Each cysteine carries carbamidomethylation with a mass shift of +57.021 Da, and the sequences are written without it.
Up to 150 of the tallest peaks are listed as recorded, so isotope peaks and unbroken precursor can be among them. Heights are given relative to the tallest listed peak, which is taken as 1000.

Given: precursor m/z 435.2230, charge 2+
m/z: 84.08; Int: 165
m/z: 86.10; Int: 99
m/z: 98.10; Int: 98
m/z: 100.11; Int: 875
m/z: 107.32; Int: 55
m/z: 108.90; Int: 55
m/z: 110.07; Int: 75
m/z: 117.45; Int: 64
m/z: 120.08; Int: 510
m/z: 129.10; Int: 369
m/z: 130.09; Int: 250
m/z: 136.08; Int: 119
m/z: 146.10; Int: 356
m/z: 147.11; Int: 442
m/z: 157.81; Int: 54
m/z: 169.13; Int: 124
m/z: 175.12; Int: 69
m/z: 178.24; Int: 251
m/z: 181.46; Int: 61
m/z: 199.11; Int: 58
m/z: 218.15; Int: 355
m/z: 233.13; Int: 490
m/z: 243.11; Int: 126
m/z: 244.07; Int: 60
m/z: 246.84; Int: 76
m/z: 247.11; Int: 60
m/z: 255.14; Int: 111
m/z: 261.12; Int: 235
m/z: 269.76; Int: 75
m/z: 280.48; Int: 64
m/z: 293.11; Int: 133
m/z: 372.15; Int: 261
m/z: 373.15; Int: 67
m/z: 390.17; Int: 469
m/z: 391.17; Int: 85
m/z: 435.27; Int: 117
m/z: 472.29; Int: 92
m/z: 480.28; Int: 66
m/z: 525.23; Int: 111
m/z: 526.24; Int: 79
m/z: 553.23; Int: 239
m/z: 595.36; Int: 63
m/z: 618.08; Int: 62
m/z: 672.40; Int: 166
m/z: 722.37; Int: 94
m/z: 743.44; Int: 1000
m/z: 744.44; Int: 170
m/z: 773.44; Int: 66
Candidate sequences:
* (+26.02)-FSEYVAK - probable
Monoisotopic mass: 868.4331 Da
Bonds covered: 5 of 6
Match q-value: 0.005
Neutral mass: 868.431 Da
Fragment ions: 147.11 y1 +K, 218.15 y2 +A, 480.28 y4 +YV, 261.12 b2 +(+26.02)-FS, 390.17 b3 +E, 553.23 b4 +Y, 129.10 y1-18, 130.09 y1-17, 243.11 b2-18, 372.15 b3-18, 146.10 a1, 233.13 a2, 525.23 a4, 293.11 int(EY), 84.08 immonium K-17, 120.08 immonium F, 136.08 immonium Y, 373.15 b3-18 isotope, 391.17 b3 isotope, 526.24 a4 isotope

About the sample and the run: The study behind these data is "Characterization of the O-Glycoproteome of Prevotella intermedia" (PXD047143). organism=Prevotella intermedia ATCC 25611 = DSM 20706. Sample details: strain: ATCC 25611. Digested with trypsin. Measured on Orbitrap Fusion Lumos.